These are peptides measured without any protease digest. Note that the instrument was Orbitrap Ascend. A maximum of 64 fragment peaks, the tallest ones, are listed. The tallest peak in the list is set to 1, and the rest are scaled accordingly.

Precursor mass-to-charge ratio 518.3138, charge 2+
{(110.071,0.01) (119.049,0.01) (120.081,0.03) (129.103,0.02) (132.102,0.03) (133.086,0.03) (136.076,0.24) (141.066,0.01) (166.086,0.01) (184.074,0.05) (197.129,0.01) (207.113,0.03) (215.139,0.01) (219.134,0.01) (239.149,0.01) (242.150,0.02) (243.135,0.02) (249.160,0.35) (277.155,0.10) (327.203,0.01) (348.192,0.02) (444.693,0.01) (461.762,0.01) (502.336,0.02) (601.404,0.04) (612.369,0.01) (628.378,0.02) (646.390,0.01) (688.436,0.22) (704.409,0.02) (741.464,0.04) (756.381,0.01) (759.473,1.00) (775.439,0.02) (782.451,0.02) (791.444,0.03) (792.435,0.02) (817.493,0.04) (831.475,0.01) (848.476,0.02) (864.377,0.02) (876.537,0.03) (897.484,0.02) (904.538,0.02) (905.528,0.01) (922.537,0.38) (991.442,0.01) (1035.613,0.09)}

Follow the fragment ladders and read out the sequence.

The neutral mass of the precursor (m/z 518.3138, 2+) is 1034.613 Da.

y series (read from the C-terminus; start 19.018, water plus a proton):
y1 132.102: +113.084 = L/I
y ion 502.336: +370.234 = a stretch of undetermined residues
y ion 601.404: +99.068 = V
y ion 688.436: +87.032 = S
y ion 759.473: +71.037 = A
y ion 922.537: +163.064 = Y
MH+ - last y ion: 113.08 = L/I

b ladder as read from the N-terminus, with a proton (1.007) as the base:
b2 277.155: +276.148 = possibly L/I + Y
b3 348.192: +71.037 = A
b ion 791.444: +443.252 = a stretch of undetermined residues
Subtract the last b ion from the whole peptide (MH+, less water): 226.17 = tentatively L/I + L/I

The complement of y 502.336 lies 257.15 from b 791.444: possibly E + K, or R + T
The complement of y 132.102 lies 113.08 from b 791.444: L/I

Combined: LYASV{257.15}LL. These steps give only the mass of each gap. Read L as L or I.

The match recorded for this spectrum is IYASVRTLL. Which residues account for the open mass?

257.15: RT, 257.149 by calculation
The whole peptide comes to 1034.612 Da, against 1034.613 measured.

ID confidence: firm
Fragment assignments: 132.102 is y1, 136.076 is imm(Y), 197.129 is internal TL-H2O, 215.139 is internal TL, 249.160 is a2, 277.155 is b2, 348.192 is b3, 502.336 is y4, 601.404 is y5, 688.436 is y6, 741.464 is y7-H2O, 759.473 is y7, 791.444 is b7, 922.537 is y8